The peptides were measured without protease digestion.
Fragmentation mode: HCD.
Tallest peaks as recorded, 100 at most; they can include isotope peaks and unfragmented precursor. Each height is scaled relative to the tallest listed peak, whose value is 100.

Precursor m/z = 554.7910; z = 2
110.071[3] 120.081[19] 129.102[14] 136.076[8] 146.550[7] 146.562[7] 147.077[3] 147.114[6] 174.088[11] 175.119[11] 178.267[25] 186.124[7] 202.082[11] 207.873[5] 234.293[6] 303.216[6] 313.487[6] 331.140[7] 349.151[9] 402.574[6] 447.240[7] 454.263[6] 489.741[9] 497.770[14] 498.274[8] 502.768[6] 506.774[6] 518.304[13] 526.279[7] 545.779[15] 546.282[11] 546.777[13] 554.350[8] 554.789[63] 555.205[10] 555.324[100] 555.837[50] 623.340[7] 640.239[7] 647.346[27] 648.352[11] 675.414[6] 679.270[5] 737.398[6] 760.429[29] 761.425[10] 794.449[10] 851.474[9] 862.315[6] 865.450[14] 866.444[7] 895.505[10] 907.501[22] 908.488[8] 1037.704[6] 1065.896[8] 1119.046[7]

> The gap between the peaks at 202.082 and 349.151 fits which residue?
Here the gap is 147.069, a match for phenylalanine (F) with its residue mass of 147.068.

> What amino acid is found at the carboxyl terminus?
R, arginine.

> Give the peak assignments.
imm(F) (120.08), a(2) (174.09), y(1) (175.12), b(2) (202.08), y(2) (303.22), b(3)-H2O (331.14), b(3) (349.15), y(8)++ (497.77), y(8)++ iso1 (498.27), y(4) (518.30), precursor-H2O++ (545.78), precursor-H2O++ iso1 (546.28), precursor++ (554.79), y(5) (647.35), y(5) iso1 (648.35), y(6) (760.43), y(6) iso1 (761.43), y(7) (907.50)

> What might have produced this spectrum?
NSFLESQKR, probability 0.99

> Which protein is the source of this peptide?
Serine/threonine-protein kinase TAO1 (TAOK1, Q7L7X3), residues 549 to 557.